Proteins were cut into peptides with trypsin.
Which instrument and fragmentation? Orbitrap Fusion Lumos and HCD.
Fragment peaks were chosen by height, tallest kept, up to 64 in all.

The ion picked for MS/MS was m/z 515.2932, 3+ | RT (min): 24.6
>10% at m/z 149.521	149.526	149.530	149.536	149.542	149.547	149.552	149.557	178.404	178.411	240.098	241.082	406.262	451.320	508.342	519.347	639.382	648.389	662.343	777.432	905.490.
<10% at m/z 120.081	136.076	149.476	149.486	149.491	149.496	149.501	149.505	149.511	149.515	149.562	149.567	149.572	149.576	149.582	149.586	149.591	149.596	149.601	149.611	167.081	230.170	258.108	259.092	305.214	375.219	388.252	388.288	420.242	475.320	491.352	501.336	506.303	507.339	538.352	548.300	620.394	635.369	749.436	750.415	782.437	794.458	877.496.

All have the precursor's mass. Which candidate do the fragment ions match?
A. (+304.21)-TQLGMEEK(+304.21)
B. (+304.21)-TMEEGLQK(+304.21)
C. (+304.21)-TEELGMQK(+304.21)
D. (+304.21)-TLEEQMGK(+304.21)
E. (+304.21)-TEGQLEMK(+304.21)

Option D. b and y ions matched: 2 for A, 2 for B, 3 for C, 8 for D and 2 for E.

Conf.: 99%
Annotation: 240.098 is int. EQ-H2O, 241.082 is int. EE-H2O, 258.108 is int. EQ, 259.092 is int. EE, 305.214 is cleaved tag, 406.262 is b1, 451.320 is y1, 491.352 is a2, 501.336 is b2-H2O, 508.342 is y2, 519.347 is b2, 620.394 is a3, 639.382 is y3, 648.389 is b3, 749.436 is y4-H2O, 750.415 is y4-NH3, 777.432 is b4, 877.496 is a5, 905.490 is b5